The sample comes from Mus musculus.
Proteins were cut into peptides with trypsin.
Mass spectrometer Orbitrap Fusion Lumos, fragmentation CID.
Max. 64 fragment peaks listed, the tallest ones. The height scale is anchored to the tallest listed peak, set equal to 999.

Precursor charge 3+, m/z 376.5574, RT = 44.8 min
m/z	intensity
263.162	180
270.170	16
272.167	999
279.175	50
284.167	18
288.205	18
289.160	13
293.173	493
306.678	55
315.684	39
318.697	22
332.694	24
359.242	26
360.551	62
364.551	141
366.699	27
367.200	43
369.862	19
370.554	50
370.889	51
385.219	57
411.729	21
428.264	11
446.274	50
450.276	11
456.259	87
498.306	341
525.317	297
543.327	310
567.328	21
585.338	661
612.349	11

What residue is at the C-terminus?
Arginine (R)

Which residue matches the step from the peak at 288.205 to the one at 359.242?
The gap amounts to 71.037; the matching residue is alanine (A) at residue mass 71.037.

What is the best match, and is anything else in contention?
RIDISPSALR 99%

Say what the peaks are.
| m/z | ion |
|---|---|
| 272.167 | y5²⁺ |
| 585.338 | b5 |
| 293.173 | b5²⁺ |
| 498.306 | b4 |
| 543.327 | y5 |
| 525.317 | y5-H2O |
| 263.162 | y5-H2O²⁺ |
| 385.219 | b3 |
| 306.678 | y6-H2O²⁺ |
| 370.889 | prec-H2O³⁺ iso1 |
| 370.554 | prec-H2O³⁺ |
| 446.274 | y4 |
| 315.684 | y6²⁺ |
| 359.242 | y3 |
| 332.694 | b6-H2O²⁺ |
| 411.729 | b8-H2O²⁺ |
| 567.328 | b5-H2O |
| 288.205 | y2 |
| 284.167 | b5-H2O²⁺ |
| 428.264 | y4-H2O |
| 612.349 | y6-H2O |

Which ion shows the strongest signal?
The identity of the m/z 272.167 peak is y5²⁺: the last 5 residues (PSALR), charge 2+.

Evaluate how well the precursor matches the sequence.
A theoretical m/z of 376.5559 puts the error at +4.0 ppm.

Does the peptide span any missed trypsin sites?
1 left uncut: after R1.

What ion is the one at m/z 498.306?
The ion b4 accounts for m/z 498.306: the first 4 residues (RIDI), charge 1+.